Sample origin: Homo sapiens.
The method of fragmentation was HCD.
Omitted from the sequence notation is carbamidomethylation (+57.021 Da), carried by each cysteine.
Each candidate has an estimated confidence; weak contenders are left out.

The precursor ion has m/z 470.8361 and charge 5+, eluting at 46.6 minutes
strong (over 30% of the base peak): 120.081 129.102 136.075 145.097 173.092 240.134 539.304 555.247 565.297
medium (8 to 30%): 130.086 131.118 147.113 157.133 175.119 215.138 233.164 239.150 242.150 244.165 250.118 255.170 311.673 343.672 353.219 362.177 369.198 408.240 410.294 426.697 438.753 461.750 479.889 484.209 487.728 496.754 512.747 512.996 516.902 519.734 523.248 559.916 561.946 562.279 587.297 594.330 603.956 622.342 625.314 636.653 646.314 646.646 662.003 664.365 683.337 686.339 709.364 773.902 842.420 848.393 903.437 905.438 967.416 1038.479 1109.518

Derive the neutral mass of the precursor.
It comes to 2349.144 Da, via (m/z − 1.00728) × 5.

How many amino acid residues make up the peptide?
Peptide length = 21 residues.

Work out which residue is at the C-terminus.
K, lysine.

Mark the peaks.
{"y1": 147.113, "y6++": 362.177, "y7++": 426.697, "y8": 967.416, "y8++": 484.209, "y9++": 519.734, "y10++": 555.247, "y13+++": 479.889, "y17+++": 646.314, "b2": 173.092, "b19+++": 686.339, "y1-H2O": 129.102, "y1-NH3": 130.086, "y9-CH4SO++": 487.728, "y10-CH4SO++": 523.248, "a2": 145.097, "y17+++ isotope": 646.646}

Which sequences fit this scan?
TALQKLEEAEKAADESERGM(+15.99)K (0.99)